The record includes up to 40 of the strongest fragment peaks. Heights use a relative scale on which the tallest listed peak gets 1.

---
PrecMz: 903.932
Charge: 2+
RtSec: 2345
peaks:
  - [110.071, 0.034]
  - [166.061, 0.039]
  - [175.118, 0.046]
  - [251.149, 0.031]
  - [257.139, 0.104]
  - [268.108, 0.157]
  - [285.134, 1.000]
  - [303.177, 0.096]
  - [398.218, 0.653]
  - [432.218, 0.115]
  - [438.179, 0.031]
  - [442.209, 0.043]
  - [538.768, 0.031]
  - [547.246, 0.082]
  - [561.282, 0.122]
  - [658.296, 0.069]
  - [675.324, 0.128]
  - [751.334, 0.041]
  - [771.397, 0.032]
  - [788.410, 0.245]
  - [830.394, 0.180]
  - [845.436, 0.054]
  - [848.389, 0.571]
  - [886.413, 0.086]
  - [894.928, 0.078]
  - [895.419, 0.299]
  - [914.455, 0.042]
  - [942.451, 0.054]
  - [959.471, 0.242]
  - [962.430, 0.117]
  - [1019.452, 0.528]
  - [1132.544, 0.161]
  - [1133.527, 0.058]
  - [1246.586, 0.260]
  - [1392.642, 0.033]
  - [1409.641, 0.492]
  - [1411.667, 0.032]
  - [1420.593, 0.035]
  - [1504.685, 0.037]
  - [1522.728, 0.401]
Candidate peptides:
- FHIYNLGNPGFDEQR, 99%
PTMs: none; Molecular formula: C82H115N23O24; Theoretical neutral mass: 1805.8485 Da; Share of listed intensity explained: 91%; Precursor neutral mass: 1805.849 Da
Assigned peaks: y1 175.118, y2 303.177, y3 432.218, y4 547.246, y6 751.334, y7 848.389, y8 962.430, y9 1019.452, y10 1132.544, y11 1246.586, y12 1409.641, y13 1522.728, y14++ 830.394, b2 285.134, b3 398.218, b4 561.282, b5 675.324, b6 788.410, b7 845.436, b8 959.471, b13 1504.685, b5-NH3 658.296, b8-NH3 942.451, a2 257.139, parent-H2O++ 894.928, parent-NH3++ 895.419, internal HI 251.149, imm(H) 110.071

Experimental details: Conditions of this sample: run type: standard. Fragmented by HCD. No biological sample was used; the peptides were synthesised.